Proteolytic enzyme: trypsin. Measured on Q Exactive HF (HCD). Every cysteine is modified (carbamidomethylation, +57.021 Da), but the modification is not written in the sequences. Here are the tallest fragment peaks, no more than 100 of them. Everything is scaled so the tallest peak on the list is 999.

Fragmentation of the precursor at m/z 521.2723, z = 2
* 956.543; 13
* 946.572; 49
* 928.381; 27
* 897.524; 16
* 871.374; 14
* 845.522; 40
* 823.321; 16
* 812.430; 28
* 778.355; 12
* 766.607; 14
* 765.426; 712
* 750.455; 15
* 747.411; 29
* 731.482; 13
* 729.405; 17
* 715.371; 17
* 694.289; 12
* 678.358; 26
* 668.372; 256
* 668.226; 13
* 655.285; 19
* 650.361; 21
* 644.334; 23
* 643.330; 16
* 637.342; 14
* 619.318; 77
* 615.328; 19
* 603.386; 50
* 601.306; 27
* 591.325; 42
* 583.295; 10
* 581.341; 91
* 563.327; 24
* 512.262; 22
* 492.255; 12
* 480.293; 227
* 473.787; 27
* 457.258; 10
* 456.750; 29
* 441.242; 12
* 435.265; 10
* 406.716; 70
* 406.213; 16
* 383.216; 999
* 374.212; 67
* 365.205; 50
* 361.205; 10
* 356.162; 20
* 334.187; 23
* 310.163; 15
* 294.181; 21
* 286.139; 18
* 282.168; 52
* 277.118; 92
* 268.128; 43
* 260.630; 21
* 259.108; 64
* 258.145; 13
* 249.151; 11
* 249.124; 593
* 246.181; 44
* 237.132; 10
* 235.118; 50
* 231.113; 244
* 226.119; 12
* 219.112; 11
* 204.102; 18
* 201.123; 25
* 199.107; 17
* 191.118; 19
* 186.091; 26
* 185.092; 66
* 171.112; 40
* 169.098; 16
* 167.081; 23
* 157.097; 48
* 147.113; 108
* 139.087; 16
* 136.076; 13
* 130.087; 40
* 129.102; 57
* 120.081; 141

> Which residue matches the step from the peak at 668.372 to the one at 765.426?
Spacing 97.054 -> proline (P), residue mass 97.053.

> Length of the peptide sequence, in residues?
It contains 9 residues.

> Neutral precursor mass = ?
The value is 1040.530 Da, the product of (m/z − 1.00728) and 2.

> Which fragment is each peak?
y1: 147.11
y2: 246.18
y4: 480.29
y5: 581.34
y6: 668.37
y7: 765.43
y7++: 383.22
y8++: 456.75
b2: 277.12
y1-H2O: 129.10
y1-NH3: 130.09
y5-H2O: 563.33
y5-H2O++: 282.17
y6-H2O: 650.36
y7-H2O: 747.41
y7-H2O++: 374.21
b2-H2O: 259.11
b3-H2O: 356.16
b7-H2O: 778.36
a2: 249.12
prec-H2O++: 512.26
PS-CO internal: 157.10
PS-H2O internal: 167.08
TP-CO internal: 171.11
PS internal: 185.09
TP internal: 199.11
PH internal: 235.12
HV internal: 237.13
PST-H2O internal: 268.13
PST internal: 286.14
PHV internal: 334.19
PSTPHV internal: 619.32
imm F: 120.08

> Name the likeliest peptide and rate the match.
* EFPSTPHVK | 0.99

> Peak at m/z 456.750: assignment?
The ion y8++ accounts for m/z 456.750: the last 8 residues (FPSTPHVK), charge 2+.

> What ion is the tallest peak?
The peak at m/z 383.216 is the ion y7++, which here means the last 7 residues (PSTPHVK), charge 2+.